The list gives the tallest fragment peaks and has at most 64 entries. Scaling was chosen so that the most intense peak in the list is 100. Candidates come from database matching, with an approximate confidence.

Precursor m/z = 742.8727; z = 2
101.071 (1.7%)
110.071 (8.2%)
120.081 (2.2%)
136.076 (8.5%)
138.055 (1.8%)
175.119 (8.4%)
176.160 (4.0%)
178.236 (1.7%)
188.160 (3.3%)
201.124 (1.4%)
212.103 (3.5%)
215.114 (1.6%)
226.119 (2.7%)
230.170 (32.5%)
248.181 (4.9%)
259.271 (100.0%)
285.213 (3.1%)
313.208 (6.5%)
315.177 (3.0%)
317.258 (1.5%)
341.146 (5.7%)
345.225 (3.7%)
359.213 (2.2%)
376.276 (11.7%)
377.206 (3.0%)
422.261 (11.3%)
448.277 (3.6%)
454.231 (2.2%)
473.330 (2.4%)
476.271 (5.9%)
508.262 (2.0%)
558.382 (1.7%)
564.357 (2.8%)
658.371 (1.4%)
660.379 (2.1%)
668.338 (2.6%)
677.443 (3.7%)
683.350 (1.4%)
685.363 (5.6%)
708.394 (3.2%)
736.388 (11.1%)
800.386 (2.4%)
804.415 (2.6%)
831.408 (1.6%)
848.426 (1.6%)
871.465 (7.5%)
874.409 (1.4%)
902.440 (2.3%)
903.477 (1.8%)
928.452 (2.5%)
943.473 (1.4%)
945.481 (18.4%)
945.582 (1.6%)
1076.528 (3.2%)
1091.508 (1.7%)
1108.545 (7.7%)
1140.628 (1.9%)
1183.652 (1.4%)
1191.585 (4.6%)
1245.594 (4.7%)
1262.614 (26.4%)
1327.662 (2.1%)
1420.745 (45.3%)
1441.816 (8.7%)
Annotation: y1 = 175.12; y3 = 345.23; y6 = 685.36; y7 = 848.43; y8 = 945.48; y9 = 1108.55; b1 = 377.21; b4 = 800.39; y2-NH3 = 215.11; y6-NH3 = 668.34; y7-NH3 = 831.41; y8-NH3 = 928.45; y9-NH3 = 1091.51; b2-CH4SO = 476.27; b4-CH4SO = 736.39; b7-CH4SO = 1076.53; Y immonium = 136.08; intact tag = 230.17
Sequences that fit:
  [+229.1629]-M[+15.9949]YPYPNEIGR - very strong
Modified residues: a TMT 6/10/11-plex tag on the N-terminus and oxidation on M1
Calculated monoisotopic mass: 1483.7332 Da
Precursor mass error: -1.6 ppm
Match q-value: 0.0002
From protein: Tryptophan synthase beta chain (trpB, P07600)
Location: 1-10
Protein's organism: Bacillus subtilis
Residues whose order the peaks leave open: P5-E7, I8-G9

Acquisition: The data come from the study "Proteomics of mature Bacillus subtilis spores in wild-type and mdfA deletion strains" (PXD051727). The origin of the sample is Bacillus subtilis PY79. Sample conditions: strain: PY79; material: mature spores; extract: high pH reversed-phase peptide fraction; fraction: 2. Digested with trypsin. Instrument: Orbitrap Fusion.